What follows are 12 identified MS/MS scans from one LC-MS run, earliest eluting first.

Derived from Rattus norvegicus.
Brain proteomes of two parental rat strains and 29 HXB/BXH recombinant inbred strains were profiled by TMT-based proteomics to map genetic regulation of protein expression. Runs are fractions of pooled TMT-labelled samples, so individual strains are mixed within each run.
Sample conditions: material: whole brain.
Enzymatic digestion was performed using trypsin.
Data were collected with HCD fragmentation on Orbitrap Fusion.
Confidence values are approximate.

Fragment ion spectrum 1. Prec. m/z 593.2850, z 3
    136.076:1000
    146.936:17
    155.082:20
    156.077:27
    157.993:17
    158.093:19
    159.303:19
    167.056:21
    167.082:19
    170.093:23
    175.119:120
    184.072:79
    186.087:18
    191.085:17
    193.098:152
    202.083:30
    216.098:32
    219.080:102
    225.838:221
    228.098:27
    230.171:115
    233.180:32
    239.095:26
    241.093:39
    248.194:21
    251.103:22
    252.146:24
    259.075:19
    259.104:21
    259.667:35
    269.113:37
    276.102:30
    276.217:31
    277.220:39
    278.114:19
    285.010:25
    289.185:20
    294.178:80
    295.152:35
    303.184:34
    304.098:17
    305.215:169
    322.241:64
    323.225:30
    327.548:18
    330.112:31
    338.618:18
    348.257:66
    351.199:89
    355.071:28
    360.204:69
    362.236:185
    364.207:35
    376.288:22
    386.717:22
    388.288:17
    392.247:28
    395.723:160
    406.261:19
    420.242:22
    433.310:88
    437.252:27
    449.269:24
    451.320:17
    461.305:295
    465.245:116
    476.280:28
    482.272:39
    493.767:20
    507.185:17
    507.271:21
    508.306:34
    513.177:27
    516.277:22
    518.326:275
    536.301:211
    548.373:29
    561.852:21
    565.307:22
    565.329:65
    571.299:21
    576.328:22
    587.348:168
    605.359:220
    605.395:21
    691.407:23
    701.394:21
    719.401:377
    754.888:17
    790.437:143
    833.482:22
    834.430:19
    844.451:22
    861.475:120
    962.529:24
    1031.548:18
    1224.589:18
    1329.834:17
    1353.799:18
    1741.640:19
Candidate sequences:
  [+304.2071]-GVGSNAATSQM[+15.9949]AGGYS - 0.99
Bonds covered: 9 of 15 | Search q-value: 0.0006 | Protein match: Plasmolipin (Pllp, P47987)
Identified fragments:
m/z 136.076: imm. Y
m/z 158.093: int. NA-CO
m/z 184.072: int. SN-H2O
m/z 186.087: int. NA
m/z 191.085: int. M[+15.9949]A-CO
m/z 202.083: int. SN
m/z 216.098: int. SQ
m/z 219.080: int. M[+15.9949]A
m/z 241.093: int. GSN-H2O
m/z 251.103: y2-H2O+
m/z 259.104: int. GSN
m/z 269.113: y2+
m/z 276.102: int. QM[+15.9949]
m/z 278.114: int. GGY
m/z 305.215: intact tag
m/z 362.236: b1+
m/z 433.310: a2+
m/z 461.305: b2+
m/z 518.326: b3+
m/z 587.348: b4-H2O+
m/z 605.359: b4+
m/z 691.407: a5+
m/z 701.394: b5-H2O+
m/z 719.401: b5+
m/z 790.437: b6+
m/z 833.482: a7+
m/z 844.451: b7-NH3+
m/z 861.475: b7+
m/z 962.529: b8+
m/z 1031.548: b9-H2O+

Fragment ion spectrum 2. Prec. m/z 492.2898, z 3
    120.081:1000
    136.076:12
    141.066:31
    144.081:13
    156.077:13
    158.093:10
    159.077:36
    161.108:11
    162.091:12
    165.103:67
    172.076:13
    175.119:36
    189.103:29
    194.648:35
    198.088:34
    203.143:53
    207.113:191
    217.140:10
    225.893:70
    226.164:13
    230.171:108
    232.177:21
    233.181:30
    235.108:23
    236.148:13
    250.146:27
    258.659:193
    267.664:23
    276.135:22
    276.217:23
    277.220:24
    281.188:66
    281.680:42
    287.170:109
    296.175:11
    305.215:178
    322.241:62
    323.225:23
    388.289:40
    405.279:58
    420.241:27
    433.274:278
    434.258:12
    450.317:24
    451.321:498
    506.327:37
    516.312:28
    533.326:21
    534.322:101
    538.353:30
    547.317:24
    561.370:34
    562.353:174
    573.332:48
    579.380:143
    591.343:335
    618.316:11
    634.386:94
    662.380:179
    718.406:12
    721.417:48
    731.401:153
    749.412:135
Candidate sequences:
  [+304.2071]-QTGASFQK[+304.2071] - 0.99
Bonds covered: 7 of 7 | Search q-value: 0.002
Identified fragments:
m/z 120.081: imm. F
m/z 141.066: int. TG-H2O
m/z 159.077: int. TG
m/z 207.113: int. SF-CO
m/z 226.164: y1++
m/z 235.108: int. SF
m/z 276.135: int. FQ
m/z 281.680: y2-NH3++
m/z 305.215: intact tag
m/z 405.279: a1+
m/z 433.274: b1+
m/z 451.321: y1+
m/z 506.327: a2+
m/z 516.312: b2-H2O+
m/z 534.322: b2+
m/z 561.370: y2-H2O+
m/z 562.353: y2-NH3+
m/z 573.332: b3-H2O+
m/z 579.380: y2+
m/z 591.343: b3+
m/z 634.386: a4+
m/z 662.380: b4+
m/z 721.417: a5+
m/z 731.401: b5-H2O+
m/z 749.412: b5+

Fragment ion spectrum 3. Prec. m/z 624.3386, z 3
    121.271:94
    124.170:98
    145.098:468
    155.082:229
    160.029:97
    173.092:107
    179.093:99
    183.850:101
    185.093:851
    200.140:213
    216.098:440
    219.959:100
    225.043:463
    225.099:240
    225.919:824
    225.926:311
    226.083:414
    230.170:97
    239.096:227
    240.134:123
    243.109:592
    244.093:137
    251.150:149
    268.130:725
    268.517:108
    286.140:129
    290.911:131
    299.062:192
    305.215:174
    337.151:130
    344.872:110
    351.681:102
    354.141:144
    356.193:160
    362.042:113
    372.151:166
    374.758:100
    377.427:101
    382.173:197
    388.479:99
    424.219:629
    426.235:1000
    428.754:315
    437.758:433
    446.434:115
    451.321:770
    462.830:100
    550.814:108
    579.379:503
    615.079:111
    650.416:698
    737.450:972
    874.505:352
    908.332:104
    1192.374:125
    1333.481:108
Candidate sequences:
  [+42.0106]-AATNLENQLHSAQK[+304.2071] - 0.99
Bonds covered: 7 of 13 | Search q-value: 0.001 | Protein match: Coiled-coil domain containing 92 (Ccdc92, A0ABK0LGU1)
Identified fragments:
m/z 185.093: b2+
m/z 268.130: b3-H2O+
m/z 286.140: b3+
m/z 305.215: intact tag
m/z 354.141: int. ENQ-H2O
m/z 356.193: int. NQL
m/z 372.151: int. ENQ
m/z 382.173: b4-H2O+
m/z 428.754: y5-H2O++
m/z 437.758: y5++
m/z 451.321: y1+
m/z 579.379: y2+
m/z 650.416: y3+
m/z 737.450: y4+
m/z 874.505: y5+

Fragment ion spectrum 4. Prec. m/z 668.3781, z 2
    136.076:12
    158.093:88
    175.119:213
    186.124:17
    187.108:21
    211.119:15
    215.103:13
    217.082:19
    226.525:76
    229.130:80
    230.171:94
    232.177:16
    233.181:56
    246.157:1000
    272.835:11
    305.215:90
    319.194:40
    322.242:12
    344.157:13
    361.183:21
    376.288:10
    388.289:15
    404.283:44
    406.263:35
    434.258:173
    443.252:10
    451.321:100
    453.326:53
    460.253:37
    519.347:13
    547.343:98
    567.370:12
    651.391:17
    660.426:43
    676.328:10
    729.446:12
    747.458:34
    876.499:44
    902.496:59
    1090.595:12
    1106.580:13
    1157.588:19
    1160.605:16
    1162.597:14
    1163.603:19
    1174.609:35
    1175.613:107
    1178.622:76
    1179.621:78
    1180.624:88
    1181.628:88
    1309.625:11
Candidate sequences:
  [+304.2071]-ELLSEVDAR - 0.99
Bonds covered: 8 of 8 | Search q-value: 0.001 | Protein match: SH2 domain containing 3C (Predicted) (Sh2d3c, A6JU82)
Identified fragments:
m/z 158.093: y1-NH3+
m/z 175.119: y1+
m/z 187.108: int. VD-CO
m/z 215.103: int. VD
m/z 217.082: int. SE
m/z 229.130: y2-NH3+
m/z 246.157: y2+
m/z 305.215: intact tag
m/z 344.157: y3-NH3+
m/z 361.183: y3+
m/z 406.263: a1+
m/z 434.258: b1+
m/z 443.252: int. LLSE
m/z 460.253: y4+
m/z 519.347: a2+
m/z 547.343: b2+
m/z 660.426: b3+
m/z 676.328: y6+
m/z 729.446: b4-H2O+
m/z 747.458: b4+
m/z 876.499: b5+
m/z 902.496: y8+
m/z 1090.595: b7+

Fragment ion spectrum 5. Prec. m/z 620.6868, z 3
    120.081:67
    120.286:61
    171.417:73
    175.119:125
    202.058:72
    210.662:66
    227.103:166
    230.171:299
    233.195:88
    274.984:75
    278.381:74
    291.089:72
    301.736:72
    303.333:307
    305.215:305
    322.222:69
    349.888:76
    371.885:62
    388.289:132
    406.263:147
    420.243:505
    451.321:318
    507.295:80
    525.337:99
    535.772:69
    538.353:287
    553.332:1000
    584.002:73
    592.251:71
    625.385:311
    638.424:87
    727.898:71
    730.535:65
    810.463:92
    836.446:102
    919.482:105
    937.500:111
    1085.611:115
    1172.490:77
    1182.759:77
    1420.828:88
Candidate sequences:
  [+304.2071]-TFPEGTLGQSSK[+304.2071] - 0.99
Bonds covered: 8 of 11 | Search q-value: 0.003 | Protein match: GRB2-associated binding protein 1 (Gab1, A0ABK0M2Z7)
Identified fragments:
m/z 120.081: imm. F
m/z 227.103: int. PE
m/z 305.215: intact tag
m/z 406.263: b1+
m/z 451.321: y1+
m/z 525.337: a2+
m/z 538.353: y2+
m/z 553.332: b2+
m/z 625.385: y3+
m/z 727.898: y11++
m/z 810.463: y5+
m/z 836.446: b5+
m/z 919.482: b6-H2O+
m/z 937.500: b6+

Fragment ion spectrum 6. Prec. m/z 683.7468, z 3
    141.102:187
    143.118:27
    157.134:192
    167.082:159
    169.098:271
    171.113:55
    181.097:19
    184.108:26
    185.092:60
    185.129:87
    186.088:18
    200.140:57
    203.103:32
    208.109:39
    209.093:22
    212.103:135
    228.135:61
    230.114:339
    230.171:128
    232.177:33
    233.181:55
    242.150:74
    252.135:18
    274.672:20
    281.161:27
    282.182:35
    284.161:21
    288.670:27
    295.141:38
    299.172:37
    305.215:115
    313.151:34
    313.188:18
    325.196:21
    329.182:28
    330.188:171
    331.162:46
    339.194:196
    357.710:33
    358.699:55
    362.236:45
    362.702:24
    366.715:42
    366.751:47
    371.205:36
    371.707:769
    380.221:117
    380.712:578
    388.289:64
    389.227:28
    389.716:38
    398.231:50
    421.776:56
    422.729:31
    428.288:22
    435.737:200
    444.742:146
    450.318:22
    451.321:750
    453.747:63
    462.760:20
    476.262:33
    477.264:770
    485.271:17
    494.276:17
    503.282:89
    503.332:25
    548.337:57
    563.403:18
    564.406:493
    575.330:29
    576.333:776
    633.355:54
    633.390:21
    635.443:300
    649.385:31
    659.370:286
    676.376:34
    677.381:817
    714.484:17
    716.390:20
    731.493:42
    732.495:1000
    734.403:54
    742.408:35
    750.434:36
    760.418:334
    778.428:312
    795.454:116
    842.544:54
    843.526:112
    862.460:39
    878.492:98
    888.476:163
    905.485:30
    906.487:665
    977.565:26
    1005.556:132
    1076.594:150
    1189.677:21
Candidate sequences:
  [+304.2071]-GDVTTQVALQPALK[+304.2071] - 0.99
Bonds covered: 13 of 13 | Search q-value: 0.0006 | Protein match: Superoxide dismutase [Mn], mitochondrial (Sod2, P07895)
Identified fragments:
m/z 141.102: int. PA-CO
m/z 143.118: int. VA-CO
m/z 157.134: int. AL-CO
m/z 169.098: int. PA
m/z 171.113: int. VA
m/z 185.092: int. TT-H2O
m/z 185.129: int. AL
m/z 200.140: int. QV-CO
m/z 203.103: int. TT
m/z 212.103: int. TQ-H2O
m/z 228.135: int. QV
m/z 230.114: int. TQ
m/z 242.150: int. LQ
m/z 282.182: int. PAL
m/z 299.172: int. QVA
m/z 305.215: intact tag
m/z 313.151: int. TTQ-H2O
m/z 313.188: int. ALQ
m/z 329.182: int. TQV
m/z 331.162: int. TTQ
m/z 362.236: b1+
m/z 366.751: y4++
m/z 451.321: y1+
m/z 477.264: b2+
m/z 548.337: a3+
m/z 564.406: y2+
m/z 576.333: b3+
m/z 635.443: y3+
m/z 649.385: a4+
m/z 659.370: b4-H2O+
m/z 677.381: b4+
m/z 714.484: y4-H2O+
m/z 732.495: y4+
m/z 750.434: a5+
m/z 760.418: b5-H2O+
m/z 778.428: b5+
m/z 843.526: y5-NH3+
m/z 878.492: a6+
m/z 888.476: b6-H2O+
m/z 906.487: b6+
m/z 977.565: a7+
m/z 1005.556: b7+
m/z 1076.594: b8+
m/z 1189.677: b9+

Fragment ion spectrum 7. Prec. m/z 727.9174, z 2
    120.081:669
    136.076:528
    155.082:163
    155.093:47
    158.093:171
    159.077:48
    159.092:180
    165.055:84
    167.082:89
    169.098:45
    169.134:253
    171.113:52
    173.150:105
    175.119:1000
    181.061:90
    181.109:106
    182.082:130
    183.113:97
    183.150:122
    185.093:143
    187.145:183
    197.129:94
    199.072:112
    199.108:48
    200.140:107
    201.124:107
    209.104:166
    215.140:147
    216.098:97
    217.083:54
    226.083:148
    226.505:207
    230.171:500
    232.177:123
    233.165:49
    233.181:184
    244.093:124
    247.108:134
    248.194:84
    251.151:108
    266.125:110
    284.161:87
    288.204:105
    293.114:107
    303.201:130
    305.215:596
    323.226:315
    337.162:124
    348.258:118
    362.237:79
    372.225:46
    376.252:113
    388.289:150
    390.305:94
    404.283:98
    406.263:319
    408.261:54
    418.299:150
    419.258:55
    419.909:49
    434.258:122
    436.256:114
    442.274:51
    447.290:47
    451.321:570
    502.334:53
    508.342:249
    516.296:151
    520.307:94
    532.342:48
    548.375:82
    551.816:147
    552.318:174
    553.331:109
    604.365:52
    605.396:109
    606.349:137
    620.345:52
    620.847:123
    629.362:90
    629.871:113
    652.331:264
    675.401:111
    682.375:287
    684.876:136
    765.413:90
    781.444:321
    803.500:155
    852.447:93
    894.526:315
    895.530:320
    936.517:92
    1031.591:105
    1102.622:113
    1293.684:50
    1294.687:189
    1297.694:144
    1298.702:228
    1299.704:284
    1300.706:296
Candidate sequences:
  [+304.2071]-MSELSTITLR - 0.90
Bonds covered: 7 of 9 | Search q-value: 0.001 | Protein match: Pituitary adenylate cyclase-activating polypeptide type I receptor (Adcyap1r1, P32215)
Identified fragments:
m/z 158.093: y1-NH3+
m/z 175.119: y1+
m/z 288.204: y2+
m/z 305.215: intact tag
m/z 372.225: y3-NH3+
m/z 408.261: a1+
m/z 436.256: b1+
m/z 502.334: y4+
m/z 652.331: b3+
m/z 765.413: b4+
m/z 803.500: y7+
m/z 852.447: b5+

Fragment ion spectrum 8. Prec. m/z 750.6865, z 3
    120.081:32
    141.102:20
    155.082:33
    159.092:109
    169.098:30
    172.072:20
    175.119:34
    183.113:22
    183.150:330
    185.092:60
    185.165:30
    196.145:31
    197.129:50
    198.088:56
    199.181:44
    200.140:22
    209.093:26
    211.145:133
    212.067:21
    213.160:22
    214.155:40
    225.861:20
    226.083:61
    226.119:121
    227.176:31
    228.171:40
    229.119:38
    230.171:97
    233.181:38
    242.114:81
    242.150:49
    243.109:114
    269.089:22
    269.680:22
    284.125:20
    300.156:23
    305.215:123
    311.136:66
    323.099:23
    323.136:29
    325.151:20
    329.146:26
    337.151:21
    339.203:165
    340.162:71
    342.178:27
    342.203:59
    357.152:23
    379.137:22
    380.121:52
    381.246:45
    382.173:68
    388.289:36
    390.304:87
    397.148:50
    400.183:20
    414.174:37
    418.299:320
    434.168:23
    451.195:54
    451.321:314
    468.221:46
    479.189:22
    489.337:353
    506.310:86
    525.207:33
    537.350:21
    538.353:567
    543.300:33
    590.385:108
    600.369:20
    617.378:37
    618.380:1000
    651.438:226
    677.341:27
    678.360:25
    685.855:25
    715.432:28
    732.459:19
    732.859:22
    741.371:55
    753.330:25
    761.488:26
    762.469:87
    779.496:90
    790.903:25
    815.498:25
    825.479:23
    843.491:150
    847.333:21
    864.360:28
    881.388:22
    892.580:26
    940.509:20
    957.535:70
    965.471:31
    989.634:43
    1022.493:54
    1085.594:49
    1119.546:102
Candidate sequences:
  [+42.0106]-AAGSASSLGGGSWPGSEAGDFLAR - 0.90
Bonds covered: 10 of 23 | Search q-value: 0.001 | Protein match: 40-kDa huntingtin-associated protein (F8a1, M0RDU0)
Identified fragments:
m/z 120.081: imm. F
m/z 159.092: imm. W
m/z 175.119: y1+
m/z 185.092: b2+
m/z 242.114: b3+
m/z 311.136: b4-H2O+
m/z 329.146: b4+
m/z 382.173: b5-H2O+
m/z 400.183: b5+
m/z 506.310: y4+
m/z 678.360: y6+
m/z 965.471: y9+
m/z 1022.493: y10+
m/z 1119.546: y11+

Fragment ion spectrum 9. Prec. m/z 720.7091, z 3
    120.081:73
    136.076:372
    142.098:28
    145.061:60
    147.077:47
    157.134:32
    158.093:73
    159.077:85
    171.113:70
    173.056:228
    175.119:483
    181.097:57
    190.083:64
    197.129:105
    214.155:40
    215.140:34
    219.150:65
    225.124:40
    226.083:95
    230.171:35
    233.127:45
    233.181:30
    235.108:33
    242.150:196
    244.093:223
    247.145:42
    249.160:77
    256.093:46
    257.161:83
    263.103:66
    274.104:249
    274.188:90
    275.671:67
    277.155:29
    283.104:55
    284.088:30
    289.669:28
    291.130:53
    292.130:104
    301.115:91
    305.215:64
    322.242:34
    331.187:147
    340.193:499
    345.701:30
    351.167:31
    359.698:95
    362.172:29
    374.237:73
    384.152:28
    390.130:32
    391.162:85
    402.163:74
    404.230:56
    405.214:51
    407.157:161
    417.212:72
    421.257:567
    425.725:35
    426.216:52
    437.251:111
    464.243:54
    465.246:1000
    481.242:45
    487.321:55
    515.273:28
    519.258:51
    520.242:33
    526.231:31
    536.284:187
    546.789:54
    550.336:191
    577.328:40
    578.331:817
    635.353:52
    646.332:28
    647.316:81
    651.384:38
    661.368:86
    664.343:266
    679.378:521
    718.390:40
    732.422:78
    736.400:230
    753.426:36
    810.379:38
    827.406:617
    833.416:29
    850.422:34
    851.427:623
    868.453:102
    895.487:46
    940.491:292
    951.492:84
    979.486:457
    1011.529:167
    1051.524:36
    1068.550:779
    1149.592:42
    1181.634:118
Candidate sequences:
  [+304.2071]-C[+57.0215]ITGDQLGALYQDFVR - 0.99
Bonds covered: 15 of 15 | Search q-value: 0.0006 | Protein match: Gamma-enolase (Eno2, P07323)
Identified fragments:
m/z 120.081: imm. F
m/z 136.076: imm. Y
m/z 145.061: int. GD-CO
m/z 158.093: y1-NH3+
m/z 159.077: int. TG
m/z 171.113: int. LG
m/z 173.056: int. GD
m/z 175.119: y1+
m/z 197.129: int. IT-H2O
m/z 214.155: int. QL-CO
m/z 215.140: int. IT
m/z 219.150: int. FV-CO
m/z 235.108: int. DF-CO
m/z 242.150: int. QL
m/z 244.093: int. DQ
m/z 247.145: int. FV
m/z 249.160: int. LY-CO
m/z 256.093: int. TGD-H2O
m/z 257.161: y2-NH3+
m/z 263.103: int. DF
m/z 274.104: int. TGD
m/z 274.188: y2+
m/z 277.155: int. LY
m/z 292.130: int. YQ
m/z 301.115: int. GDQ
m/z 305.215: intact tag
m/z 362.172: int. DFV
m/z 391.162: int. QDF
m/z 402.163: int. TGDQ
m/z 404.230: y3-NH3+
m/z 405.214: int. LYQ
m/z 407.157: int. YQD
m/z 421.257: y3+
m/z 437.251: a1+
m/z 465.246: b1+
m/z 519.258: y4-NH3+
m/z 520.242: int. LYQD
m/z 536.284: y4+
m/z 550.336: a2+
m/z 578.331: b2+
m/z 646.332: y5-H2O+
m/z 647.316: y5-NH3+
m/z 651.384: a3+
m/z 661.368: b3-H2O+
m/z 664.343: y5+
m/z 679.378: b3+
m/z 718.390: b4-H2O+
m/z 736.400: b4+
m/z 810.379: y6-NH3+
m/z 827.406: y6+
m/z 833.416: b5-H2O+
m/z 851.427: b5+
m/z 940.491: y7+
m/z 951.492: a6+
m/z 979.486: b6+
m/z 1011.529: y8+
m/z 1051.524: y9-NH3+
m/z 1068.550: y9+
m/z 1149.592: b8+
m/z 1181.634: y10+

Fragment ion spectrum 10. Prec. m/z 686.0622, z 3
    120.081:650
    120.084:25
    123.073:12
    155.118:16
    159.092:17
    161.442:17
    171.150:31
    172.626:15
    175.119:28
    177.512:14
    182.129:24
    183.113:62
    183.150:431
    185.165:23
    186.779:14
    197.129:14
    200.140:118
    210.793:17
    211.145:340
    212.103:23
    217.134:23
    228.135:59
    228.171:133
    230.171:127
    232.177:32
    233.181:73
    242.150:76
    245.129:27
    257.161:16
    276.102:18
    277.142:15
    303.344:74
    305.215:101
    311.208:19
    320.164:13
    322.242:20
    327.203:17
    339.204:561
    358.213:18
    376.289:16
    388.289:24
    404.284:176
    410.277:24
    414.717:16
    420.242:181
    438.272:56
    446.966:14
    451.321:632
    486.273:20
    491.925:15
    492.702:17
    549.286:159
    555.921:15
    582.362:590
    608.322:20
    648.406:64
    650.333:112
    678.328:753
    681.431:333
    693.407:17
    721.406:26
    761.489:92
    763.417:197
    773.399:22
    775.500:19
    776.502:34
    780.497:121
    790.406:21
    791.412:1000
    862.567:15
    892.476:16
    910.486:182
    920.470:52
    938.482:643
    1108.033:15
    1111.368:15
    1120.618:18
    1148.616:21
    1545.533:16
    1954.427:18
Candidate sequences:
  [+304.2071]-DEELFPLQVVMK[+304.2071] - 0.99
Bonds covered: 10 of 11 | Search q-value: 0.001 | Protein match: WASH complex subunit 4 (Washc4, A0ABK0LHS6)
Identified fragments:
m/z 120.081: imm. F
m/z 183.150: int. PL-CO
m/z 200.140: int. QV-CO
m/z 211.145: int. PL
m/z 217.134: int. FP-CO
m/z 228.135: int. QV
m/z 242.150: int. LQ
m/z 245.129: int. FP
m/z 305.215: intact tag
m/z 327.203: int. QVV
m/z 339.204: int. PLQ
m/z 358.213: int. LFP
m/z 420.242: b1+
m/z 438.272: int. PLQV
m/z 451.321: y1+
m/z 486.273: int. FPLQ
m/z 549.286: b2+
m/z 582.362: y2+
m/z 650.333: a3+
m/z 678.328: b3+
m/z 681.431: y3+
m/z 763.417: a4+
m/z 773.399: b4-H2O+
m/z 780.497: y4+
m/z 791.412: b4+
m/z 910.486: a5+
m/z 920.470: b5-H2O+
m/z 938.482: b5+
m/z 1120.618: a7+
m/z 1148.616: b7+

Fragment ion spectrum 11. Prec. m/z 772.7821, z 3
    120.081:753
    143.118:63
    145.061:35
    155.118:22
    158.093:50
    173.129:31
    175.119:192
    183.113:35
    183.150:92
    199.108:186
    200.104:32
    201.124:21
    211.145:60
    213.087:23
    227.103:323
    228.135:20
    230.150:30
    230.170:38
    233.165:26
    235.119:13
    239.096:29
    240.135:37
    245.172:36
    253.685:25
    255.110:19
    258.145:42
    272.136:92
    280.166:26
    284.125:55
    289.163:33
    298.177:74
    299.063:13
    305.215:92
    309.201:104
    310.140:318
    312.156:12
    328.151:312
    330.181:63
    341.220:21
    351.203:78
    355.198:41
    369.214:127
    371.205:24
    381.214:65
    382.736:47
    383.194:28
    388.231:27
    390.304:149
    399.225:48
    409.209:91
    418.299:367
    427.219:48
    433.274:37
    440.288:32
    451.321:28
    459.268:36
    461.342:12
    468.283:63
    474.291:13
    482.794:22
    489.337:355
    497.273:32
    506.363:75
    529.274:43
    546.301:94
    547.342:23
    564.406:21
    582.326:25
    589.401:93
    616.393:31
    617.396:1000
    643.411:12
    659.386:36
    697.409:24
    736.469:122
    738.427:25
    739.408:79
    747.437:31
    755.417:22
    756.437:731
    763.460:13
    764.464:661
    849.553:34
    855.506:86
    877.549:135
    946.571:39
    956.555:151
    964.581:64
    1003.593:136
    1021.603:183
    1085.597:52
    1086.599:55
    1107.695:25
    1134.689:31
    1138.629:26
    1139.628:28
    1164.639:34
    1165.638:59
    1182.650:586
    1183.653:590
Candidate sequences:
  [+304.2071]-IAQFLSGIPETVPLSAVNR - 0.99
Bonds covered: 18 of 18 | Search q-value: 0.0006
Identified fragments:
m/z 120.081: imm. F
m/z 145.061: int. SG
m/z 158.093: y1-NH3+
m/z 173.129: int. LS-CO
m/z 175.119: y1+
m/z 183.113: int. LS-H2O
m/z 183.150: int. IP-CO
m/z 199.108: int. PE-CO
m/z 200.104: int. AQ
m/z 201.124: int. LS
m/z 211.145: int. IP
m/z 227.103: int. PE
m/z 240.135: int. LSG-H2O
m/z 258.145: int. LSG
m/z 272.136: y2-NH3+
m/z 280.166: int. TVP-H2O
m/z 289.163: y2+
m/z 298.177: int. TVP
m/z 305.215: intact tag
m/z 310.140: int. PET-H2O
m/z 328.151: int. PET
m/z 355.198: int. SGIP
m/z 369.214: int. PLSA
m/z 371.205: y3-NH3+
m/z 388.231: y3+
m/z 390.304: a1+
m/z 418.299: b1+
m/z 427.219: int. PETV
m/z 459.268: y4+
m/z 461.342: a2+
m/z 468.283: int. PLSAV
m/z 489.337: b2+
m/z 529.274: y5-NH3+
m/z 546.301: y5+
m/z 582.326: int. PLSAVN
m/z 589.401: a3+
m/z 617.396: b3+
m/z 659.386: y6+
m/z 736.469: a4+
m/z 738.427: y7-H2O+
m/z 739.408: y7-NH3+
m/z 747.437: b4-NH3+
m/z 756.437: y7+
m/z 764.464: b4+
m/z 849.553: a5+
m/z 855.506: y8+
m/z 877.549: b5+
m/z 946.571: b6-H2O+
m/z 956.555: y9+
m/z 964.581: b6+
m/z 1003.593: b7-H2O+
m/z 1021.603: b7+
m/z 1085.597: y10+
m/z 1086.599: y10+ isotope
m/z 1134.689: b8+
m/z 1164.639: y11-H2O+
m/z 1182.650: y11+
m/z 1183.653: y11+ isotope

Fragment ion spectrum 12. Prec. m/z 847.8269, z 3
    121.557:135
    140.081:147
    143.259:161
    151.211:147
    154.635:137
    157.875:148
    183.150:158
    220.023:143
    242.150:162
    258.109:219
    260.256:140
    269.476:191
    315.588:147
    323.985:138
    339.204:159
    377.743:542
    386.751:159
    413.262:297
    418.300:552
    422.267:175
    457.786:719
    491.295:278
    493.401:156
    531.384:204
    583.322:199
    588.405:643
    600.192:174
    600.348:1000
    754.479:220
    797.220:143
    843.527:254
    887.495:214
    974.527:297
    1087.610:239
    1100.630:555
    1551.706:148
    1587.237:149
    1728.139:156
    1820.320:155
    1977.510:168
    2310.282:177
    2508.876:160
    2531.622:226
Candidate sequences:
  [+304.2071]-LLGPSAAADILQLSSSLPLQSR - 0.90
Bonds covered: 9 of 21 | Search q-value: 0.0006
Identified fragments:
m/z 242.150: int. LQ
m/z 258.109: int. AAD
m/z 339.204: int. PLQ
m/z 418.300: b1+
m/z 531.384: b2+
m/z 583.322: y5-NH3+
m/z 588.405: b3+
m/z 600.348: y5+
m/z 754.479: b5-H2O+
m/z 843.527: b6+
m/z 887.495: y8+
m/z 974.527: y9+
m/z 1087.610: y10+
m/z 1100.630: b9+